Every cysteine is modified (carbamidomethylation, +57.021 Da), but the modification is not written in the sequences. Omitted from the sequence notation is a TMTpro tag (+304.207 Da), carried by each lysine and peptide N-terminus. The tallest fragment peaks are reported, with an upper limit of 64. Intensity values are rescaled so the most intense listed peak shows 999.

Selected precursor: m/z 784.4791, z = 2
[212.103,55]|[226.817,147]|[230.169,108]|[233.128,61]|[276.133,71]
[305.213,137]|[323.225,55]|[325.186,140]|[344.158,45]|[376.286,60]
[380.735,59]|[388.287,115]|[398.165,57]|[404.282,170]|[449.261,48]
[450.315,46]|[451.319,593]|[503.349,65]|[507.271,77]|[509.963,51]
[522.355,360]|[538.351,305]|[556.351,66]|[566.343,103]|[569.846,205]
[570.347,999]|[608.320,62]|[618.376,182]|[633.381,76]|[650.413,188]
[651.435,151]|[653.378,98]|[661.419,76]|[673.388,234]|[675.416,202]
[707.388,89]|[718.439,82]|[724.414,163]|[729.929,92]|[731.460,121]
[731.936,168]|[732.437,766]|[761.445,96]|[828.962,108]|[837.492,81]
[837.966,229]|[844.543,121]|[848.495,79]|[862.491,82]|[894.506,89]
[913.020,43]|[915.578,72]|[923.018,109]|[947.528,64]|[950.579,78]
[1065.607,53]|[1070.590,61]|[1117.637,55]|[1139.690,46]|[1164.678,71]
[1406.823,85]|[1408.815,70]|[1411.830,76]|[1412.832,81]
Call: VVDLIASDK [firm, 99%]
Modified residues: only the fixed ones; Formula: C58[13C]14H124N12[15N]4O21; Theoretical neutral mass: 1566.9478 Da; Precursor error: -2.6 ppm; Matched intensity: 26%; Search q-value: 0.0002; Order not shown by the fragments: none
Assignments:
intact tag: 305.213
a1: 376.286
b1: 404.282
y1: 451.319
b2: 503.349
y2: 566.343
b3: 618.376
y3: 653.378
y4-NH3: 707.388
y4: 724.414
b4: 731.460
y5: 837.492
b5: 844.543
b6: 915.578
y6: 950.579
y7: 1065.607
b8: 1117.637
y8: 1164.678

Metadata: Source species: Bdellovibrio bacteriovorus HD100. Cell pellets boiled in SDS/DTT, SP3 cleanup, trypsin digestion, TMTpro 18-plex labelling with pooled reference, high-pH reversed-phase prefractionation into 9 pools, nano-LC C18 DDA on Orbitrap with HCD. Recorded for this sample: strain: HD100 and K-12 MG1655; material: cell pellet; genotype: wild type; medium: Ca/HEPES buffer. Proteins were digested with trypsin. For these measurements the instrument was Orbitrap Fusion Lumos.